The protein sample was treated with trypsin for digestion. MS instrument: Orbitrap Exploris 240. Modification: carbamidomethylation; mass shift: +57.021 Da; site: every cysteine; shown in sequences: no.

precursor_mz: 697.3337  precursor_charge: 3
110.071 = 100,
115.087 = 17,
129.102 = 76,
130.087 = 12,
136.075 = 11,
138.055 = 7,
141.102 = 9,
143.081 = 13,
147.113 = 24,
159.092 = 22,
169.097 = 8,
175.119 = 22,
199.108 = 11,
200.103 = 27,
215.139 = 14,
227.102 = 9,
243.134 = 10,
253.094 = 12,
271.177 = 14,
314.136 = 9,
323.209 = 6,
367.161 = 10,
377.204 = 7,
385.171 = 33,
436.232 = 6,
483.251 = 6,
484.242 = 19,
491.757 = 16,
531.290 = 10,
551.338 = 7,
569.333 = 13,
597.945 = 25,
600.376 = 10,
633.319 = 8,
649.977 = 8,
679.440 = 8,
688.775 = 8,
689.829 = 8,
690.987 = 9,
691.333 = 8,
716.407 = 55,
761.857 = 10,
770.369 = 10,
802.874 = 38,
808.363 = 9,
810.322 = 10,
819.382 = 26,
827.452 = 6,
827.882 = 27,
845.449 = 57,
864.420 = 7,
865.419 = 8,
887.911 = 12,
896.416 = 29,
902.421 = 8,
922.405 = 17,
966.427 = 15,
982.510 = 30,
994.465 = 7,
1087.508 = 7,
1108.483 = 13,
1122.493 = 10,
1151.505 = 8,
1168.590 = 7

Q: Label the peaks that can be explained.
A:
- 175.12: y1 +R
- 531.29: y4 +ENI
- 716.41: y6 +GK
- 845.45: y7 +E
- 982.51: y8 +H
- 491.76: y8 2+
- 1168.59: y9 +W
- 770.37: y12 2+ +QEN
- 827.88: y13 2+ +D
- 896.42: y14 2+ +H
- 649.98: y16 3+ +GV
- 143.08: b2 +AA
- 200.10: b3 +G
- 436.23: b5 +VH
- 808.36: b8 +DQE
- 922.41: b9 +N
- 1108.48: b10 +W
- 271.18: y2-NH3
- 761.86: y12-NH3 2+
- 115.09: a2
- 691.33: precursor-H2O 3+
- 253.09: internal-HD
- 110.07: Imm-H
- 159.09: Imm-W

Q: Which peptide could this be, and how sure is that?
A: AAGVHDQENWHEGKENIR
Match confidence: 99%
Probably co-isolated: LEGQM[+15.9949]GEDGNSIK/2 at m/z 697.32, with y1 147.11, b2 243.13, y6 633.32, y8 819.38, y9 966.43, y11 1151.51